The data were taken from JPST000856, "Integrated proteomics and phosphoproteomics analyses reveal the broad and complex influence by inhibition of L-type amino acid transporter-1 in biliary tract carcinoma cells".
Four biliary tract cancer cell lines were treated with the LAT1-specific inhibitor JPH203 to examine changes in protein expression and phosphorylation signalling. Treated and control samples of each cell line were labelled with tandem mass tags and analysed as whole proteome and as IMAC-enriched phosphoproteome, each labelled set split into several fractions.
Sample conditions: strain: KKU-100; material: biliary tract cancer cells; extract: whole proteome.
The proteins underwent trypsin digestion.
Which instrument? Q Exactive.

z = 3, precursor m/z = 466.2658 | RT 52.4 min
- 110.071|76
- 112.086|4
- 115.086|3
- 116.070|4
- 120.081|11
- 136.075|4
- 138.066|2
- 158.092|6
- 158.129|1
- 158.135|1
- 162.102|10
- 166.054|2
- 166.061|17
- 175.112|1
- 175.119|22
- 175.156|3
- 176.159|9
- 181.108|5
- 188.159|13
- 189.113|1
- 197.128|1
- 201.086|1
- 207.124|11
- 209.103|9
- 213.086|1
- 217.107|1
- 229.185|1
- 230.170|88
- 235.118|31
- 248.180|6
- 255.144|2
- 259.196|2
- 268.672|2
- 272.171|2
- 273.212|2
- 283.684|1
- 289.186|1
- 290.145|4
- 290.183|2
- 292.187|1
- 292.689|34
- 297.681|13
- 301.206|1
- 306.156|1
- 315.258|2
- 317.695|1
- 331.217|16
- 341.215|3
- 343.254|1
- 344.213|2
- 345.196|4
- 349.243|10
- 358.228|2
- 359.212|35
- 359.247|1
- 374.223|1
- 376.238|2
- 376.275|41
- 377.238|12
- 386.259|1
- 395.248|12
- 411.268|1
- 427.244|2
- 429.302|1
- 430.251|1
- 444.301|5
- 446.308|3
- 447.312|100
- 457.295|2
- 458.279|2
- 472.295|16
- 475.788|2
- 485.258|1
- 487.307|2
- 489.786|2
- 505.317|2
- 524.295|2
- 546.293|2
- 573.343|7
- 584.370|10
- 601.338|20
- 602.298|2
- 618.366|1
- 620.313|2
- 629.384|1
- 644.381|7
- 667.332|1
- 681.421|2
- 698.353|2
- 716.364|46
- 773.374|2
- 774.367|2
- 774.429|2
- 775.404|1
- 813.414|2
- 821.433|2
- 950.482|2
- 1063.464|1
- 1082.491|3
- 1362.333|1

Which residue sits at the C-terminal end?
That is lysine (K).

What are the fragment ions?
110.07 is immonium H, 181.11 is internal-HA-CO, 207.12 is internal-PH-CO, 209.10 is internal-HA, 213.09 is internal-DP, 230.17 is whole tag, 235.12 is internal-PH, 292.69 is y3²⁺, 306.16 is internal-PHA, 331.22 is a1, 341.22 is y4²⁺, 359.21 is b1, 359.25 is y1-NH3, 376.28 is y1, 429.30 is y2-H2O, 444.30 is a2, 447.31 is y2, 472.30 is b2, 573.34 is a3, 584.37 is y3, 601.34 is b3, 681.42 is y4, 698.35 is b4-H2O, 716.36 is b4, 813.41 is b5, 950.48 is b6

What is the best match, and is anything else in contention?
1. (tmt)-ELEDPHAK(tmt) (0.99)